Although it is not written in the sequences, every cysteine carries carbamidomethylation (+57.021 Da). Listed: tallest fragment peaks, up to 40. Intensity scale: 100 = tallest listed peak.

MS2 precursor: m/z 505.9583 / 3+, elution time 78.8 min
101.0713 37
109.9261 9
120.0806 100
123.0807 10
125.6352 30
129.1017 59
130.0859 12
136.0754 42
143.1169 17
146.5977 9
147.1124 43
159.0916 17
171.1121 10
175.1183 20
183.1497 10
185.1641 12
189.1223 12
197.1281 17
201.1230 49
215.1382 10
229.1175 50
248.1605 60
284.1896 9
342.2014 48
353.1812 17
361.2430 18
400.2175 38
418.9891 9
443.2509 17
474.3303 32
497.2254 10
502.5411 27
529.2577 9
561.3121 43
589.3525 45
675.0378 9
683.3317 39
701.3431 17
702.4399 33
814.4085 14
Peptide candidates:
* KGVDEATIIDILTK (99%)
Modified residues: none; Molecular formula: C67H118N16O23; Theoretical neutral mass: 1514.8556 Da; Explained intensity: 44%; Taxon: Homo sapiens; Observed mass: 1514.853 Da; Termini: one end was not made by the enzyme; Order not shown by the fragments: K1-D4, A6-T7
Assignments: {"y1-H2O": 129.1017, "y1-NH3": 130.0859, "y1": 147.1124, "y2": 248.1605, "internal IID": 342.2014, "y3": 361.2430, "b4": 400.2175, "internal TIID": 443.2509, "y4": 474.3303, "b5": 529.2577, "y5": 589.3525, "b7-H2O": 683.3317, "b7": 701.3431, "y6": 702.4399}

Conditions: The study covers Mycobacterium tuberculosis and Homo sapiens. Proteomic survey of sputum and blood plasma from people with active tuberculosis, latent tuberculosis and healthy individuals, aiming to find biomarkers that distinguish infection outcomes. Sample details: extract: FASP tryptic digest. The protein sample was treated with trypsin for digestion. Instrument and fragmentation method: Q Exactive, HCD.